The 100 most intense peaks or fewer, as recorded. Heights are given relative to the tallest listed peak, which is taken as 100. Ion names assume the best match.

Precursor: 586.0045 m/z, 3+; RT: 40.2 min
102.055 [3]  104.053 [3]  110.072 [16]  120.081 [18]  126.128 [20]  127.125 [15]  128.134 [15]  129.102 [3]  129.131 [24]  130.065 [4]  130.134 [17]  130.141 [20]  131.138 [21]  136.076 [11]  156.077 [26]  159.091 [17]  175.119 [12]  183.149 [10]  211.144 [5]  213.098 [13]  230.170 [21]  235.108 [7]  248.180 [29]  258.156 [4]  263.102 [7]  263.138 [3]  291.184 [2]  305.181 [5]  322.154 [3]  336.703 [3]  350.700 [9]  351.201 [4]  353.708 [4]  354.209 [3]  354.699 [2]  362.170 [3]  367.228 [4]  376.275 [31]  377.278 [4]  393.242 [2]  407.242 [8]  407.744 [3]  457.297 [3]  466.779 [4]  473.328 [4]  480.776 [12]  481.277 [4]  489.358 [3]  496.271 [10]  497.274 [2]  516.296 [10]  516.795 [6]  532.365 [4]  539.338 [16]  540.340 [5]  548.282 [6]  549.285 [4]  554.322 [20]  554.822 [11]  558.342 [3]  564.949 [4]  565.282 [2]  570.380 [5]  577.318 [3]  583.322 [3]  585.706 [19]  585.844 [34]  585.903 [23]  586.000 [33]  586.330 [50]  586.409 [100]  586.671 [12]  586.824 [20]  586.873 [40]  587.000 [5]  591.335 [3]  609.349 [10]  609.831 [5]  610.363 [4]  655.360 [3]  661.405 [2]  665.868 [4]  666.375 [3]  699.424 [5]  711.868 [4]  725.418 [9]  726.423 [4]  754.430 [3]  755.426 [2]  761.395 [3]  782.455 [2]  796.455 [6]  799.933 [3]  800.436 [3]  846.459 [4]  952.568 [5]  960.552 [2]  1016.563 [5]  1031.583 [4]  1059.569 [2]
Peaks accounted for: 102.055 imm(E); 120.081 imm(F); 126.128 reporter ion; 127.125 reporter ion; 128.134 reporter ion; 129.131 reporter ion; 130.134 reporter ion; 130.141 reporter ion; 131.138 reporter ion; 136.076 imm(Y); 159.091 imm(W); 230.170 intact tag; 350.700 b4++; 351.201 b4++ isotope; 354.699 y3-NH3++; 376.275 y1; 377.278 y1 isotope; 407.242 b5++; 407.744 b5++ isotope; 480.776 b6++; 481.277 b6++ isotope; 516.296 b7++; 516.795 b7++ isotope; 539.338 y2; 540.340 y2 isotope; 554.322 b3-NH3; 586.000 precursor+++; 586.330 precursor+++ isotope; 725.418 y3; 726.423 y3 isotope; 796.455 y4; 960.552 b6; 1031.583 b7
Leading candidate: [TMT6plex]-RGQELFAWYK[TMT6plex]
Estimated confidence: very high
Also possible: none found
Modifications: a TMT 6/10/11-plex tag on the N-terminus and a TMT 6/10/11-plex tag on K10; Elemental formula: C78[13C]8H128N18[15N]2O19; Precursor error: +2.4 ppm; Explained intensity: 43%; Protein: Malto-oligosyltrehalose trehalohydrolase (treZ, A0A6P1ZES5); Residues: 500-509; Species: Oceanidesulfovibrio marinus; Measured neutral mass: 1754.992 Da; Order taken from the database: R1-E4

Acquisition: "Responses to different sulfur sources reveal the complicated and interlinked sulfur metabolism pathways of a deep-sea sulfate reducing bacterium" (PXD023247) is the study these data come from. The sample derives from Oceanidesulfovibrio marinus. Experimental condition: run type: fraction series; strain: CS1; material: cells. Enzyme: trypsin. MS/MS on Q Exactive Plus, fragmentation by HCD.